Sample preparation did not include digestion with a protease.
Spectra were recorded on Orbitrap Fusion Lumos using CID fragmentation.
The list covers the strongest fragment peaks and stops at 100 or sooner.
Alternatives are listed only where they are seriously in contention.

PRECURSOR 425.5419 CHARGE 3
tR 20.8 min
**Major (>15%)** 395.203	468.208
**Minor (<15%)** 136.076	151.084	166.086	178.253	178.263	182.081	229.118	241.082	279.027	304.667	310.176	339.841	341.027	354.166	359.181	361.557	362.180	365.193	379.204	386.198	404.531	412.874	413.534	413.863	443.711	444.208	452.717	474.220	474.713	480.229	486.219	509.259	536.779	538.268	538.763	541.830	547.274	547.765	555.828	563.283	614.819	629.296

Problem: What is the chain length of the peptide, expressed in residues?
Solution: The peptide is 10 residues long.

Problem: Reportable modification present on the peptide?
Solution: No, nothing to report.

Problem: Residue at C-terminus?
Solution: Y (tyrosine).

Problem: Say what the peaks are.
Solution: 182.081 [y(1)], 310.176 [y(2)], 395.203 [y(6)²⁺], 452.717 [y(7)²⁺], 509.259 [y(8)²⁺], 339.841 [y(8)³⁺], 486.219 [b(4)], 547.274 [b(9)²⁺], 386.198 [y(6)-H2O²⁺], 443.711 [y(7)-H2O²⁺], 444.208 [y(7)-NH3²⁺], 241.082 [b(2)-NH3], 354.166 [b(3)-NH3], 468.208 [b(4)-H2O], 474.220 [b(8)-H2O²⁺], 474.713 [b(8)-NH3²⁺], 538.268 [b(9)-H2O²⁺], 538.763 [b(9)-NH3²⁺], 229.118 [internal LD], 480.229 [internal DARH], 136.076 [imm Y]

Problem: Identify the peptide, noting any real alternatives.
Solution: QELDARHDKY
Certainty: very high